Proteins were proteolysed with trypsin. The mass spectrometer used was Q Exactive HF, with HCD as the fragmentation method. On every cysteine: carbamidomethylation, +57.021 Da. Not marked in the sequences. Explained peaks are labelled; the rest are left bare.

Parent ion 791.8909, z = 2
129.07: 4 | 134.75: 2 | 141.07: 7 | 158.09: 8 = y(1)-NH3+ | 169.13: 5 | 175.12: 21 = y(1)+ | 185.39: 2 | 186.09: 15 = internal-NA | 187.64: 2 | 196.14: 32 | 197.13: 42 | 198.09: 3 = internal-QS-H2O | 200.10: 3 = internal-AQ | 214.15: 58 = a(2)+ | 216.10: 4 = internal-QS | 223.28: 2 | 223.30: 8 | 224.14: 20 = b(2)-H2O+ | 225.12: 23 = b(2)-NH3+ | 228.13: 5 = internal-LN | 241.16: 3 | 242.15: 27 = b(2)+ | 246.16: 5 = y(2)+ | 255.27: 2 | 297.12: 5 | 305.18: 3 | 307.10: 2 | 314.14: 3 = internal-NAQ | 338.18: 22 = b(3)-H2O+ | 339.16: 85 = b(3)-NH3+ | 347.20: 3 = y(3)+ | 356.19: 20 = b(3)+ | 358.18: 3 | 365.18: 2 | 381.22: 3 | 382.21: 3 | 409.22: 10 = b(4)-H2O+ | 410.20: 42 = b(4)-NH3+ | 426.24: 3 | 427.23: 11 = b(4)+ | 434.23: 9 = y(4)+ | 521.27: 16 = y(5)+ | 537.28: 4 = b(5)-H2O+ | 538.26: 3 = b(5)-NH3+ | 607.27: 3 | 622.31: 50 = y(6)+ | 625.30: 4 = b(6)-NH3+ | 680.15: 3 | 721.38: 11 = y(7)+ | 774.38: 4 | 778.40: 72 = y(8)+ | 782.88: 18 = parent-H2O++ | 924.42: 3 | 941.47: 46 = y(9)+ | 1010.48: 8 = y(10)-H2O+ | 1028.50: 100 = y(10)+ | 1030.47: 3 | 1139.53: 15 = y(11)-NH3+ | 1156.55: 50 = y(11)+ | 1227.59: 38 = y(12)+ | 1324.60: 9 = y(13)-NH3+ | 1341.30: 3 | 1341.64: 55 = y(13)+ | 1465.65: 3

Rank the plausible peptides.
QLNAQSYGVTSSTAR
Confidence: 99%
Could also be: nothing close

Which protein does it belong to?
Nuclear pore complex protein Nup153 (Nup153, E9Q3G8), residues 296 to 310.

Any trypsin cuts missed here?
It has none.

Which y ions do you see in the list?
y1, y2, y3, y4, y5, y6, y7, y8, y9, y10, y11, y12 and y13.